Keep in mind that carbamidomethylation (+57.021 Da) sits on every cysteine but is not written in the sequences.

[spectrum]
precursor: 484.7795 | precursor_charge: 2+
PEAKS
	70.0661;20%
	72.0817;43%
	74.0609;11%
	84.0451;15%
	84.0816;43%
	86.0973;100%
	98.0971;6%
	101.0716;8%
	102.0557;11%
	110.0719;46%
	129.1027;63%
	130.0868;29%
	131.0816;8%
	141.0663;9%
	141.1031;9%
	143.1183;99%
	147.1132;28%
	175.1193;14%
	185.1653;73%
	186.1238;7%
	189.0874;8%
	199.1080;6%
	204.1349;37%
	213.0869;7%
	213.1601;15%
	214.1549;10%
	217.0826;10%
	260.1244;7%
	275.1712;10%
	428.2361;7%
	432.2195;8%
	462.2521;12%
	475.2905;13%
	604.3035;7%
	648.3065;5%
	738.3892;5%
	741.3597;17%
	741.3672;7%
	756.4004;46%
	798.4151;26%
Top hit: unidentified

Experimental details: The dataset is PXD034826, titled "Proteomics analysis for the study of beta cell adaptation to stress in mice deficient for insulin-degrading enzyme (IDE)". Sample species: Mus musculus. The study asks how deficiency of insulin-degrading enzyme (IDE) affects protein homeostasis and the unfolded protein response in pancreatic beta cells. Islets from three IDE knockout and three wild-type non-obese diabetic (NOD) mice were compared by label-free proteomics, each sample injected three times. Recorded for this sample: strain: NOD; material: pancreatic islets. Proteins were proteolysed with trypsin. Mass spectrometer: timsTOF. Multiply charged fragments may be listed at their singly charged m/z, since the data were charge-deconvoluted.